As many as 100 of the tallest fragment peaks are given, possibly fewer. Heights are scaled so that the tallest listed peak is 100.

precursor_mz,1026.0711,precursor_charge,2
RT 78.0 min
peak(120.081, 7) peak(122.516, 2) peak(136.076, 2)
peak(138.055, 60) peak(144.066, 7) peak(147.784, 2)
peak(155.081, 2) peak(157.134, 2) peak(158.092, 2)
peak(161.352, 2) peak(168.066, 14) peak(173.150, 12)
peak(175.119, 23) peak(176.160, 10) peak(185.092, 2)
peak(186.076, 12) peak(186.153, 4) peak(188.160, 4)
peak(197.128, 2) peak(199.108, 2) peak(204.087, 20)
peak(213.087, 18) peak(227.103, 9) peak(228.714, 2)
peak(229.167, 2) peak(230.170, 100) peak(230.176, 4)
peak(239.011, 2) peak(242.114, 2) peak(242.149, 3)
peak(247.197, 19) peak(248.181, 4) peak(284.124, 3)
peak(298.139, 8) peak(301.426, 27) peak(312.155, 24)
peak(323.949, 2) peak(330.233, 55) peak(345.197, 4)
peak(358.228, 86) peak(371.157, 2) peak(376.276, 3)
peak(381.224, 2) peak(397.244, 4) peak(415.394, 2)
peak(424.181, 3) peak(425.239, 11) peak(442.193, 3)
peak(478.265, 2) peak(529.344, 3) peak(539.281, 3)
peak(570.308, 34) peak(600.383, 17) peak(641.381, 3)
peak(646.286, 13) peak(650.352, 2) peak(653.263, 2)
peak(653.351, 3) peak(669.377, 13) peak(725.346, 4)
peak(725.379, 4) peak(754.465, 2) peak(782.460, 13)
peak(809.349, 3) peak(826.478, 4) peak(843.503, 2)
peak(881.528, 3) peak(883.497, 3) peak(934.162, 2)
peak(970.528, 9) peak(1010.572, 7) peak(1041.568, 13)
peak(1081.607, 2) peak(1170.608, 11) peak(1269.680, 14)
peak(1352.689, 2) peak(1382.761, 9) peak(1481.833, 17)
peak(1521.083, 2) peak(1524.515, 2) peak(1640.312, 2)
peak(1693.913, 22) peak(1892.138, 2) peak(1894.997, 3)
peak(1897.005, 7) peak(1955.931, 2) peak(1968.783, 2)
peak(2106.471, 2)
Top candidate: (tmt)-QPDVIVEASGPEAIQIR - 0.99
Mods: a TMT 6/10/11-plex tag on the N-terminus; Chemical formula: C87[13C]4H152N23[15N]O29; Calculated mass: 2050.1262 Da; Precursor mass error: +0.7 ppm; Share of listed intensity explained: 65%; Backbone bonds with an ion: 12 of 16; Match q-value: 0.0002; Taxon: Mus musculus; Residues the ladder does not order: P2-D3, P11-E12, I14-I16
What each peak is:
- GP internal, 155.081
- y1-NH3+, 158.092
- y1+, 175.119
- PD-CO internal, 185.092
- PE-CO internal, 199.108
- PD internal, 213.087
- PE internal, 227.103
- whole tag, 230.170
- SGP internal, 242.114
- IQ internal, 242.149
- GPE internal, 284.124
- PEA internal, 298.139
- PDV internal, 312.155
- a1+, 330.233
- b1+, 358.228
- SGPE internal, 371.157
- PDVI internal, 425.239
- y4+, 529.344
- PEAIQ internal, 539.281
- b3+, 570.308
- y5+, 600.383
- a4+, 641.381
- PDVIVE internal, 653.351
- b4+, 669.377
- a5+, 754.465
- b5+, 782.460
- y7+, 826.478
- b6+, 881.528
- y8+, 883.497
- y9+, 970.528
- b7+, 1010.572
- y10+, 1041.568
- b8+, 1081.607
- y11+, 1170.608
- y12+, 1269.680
- y13+, 1382.761
- y14+, 1481.833
- y16+, 1693.913

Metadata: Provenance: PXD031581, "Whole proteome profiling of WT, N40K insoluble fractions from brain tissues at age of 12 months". Organism(s): Mus musculus. Sample details: run type: fraction series; material: hippocampus; time: 12 months of age; extract: RIPA-insoluble fraction (8 M urea, 2% SDS); tmt mix: wild type and N40K transgenic; fraction: 30. The digestion used trypsin. The measurements used Q Exactive HF as the mass spectrometer and HCD for fragmentation.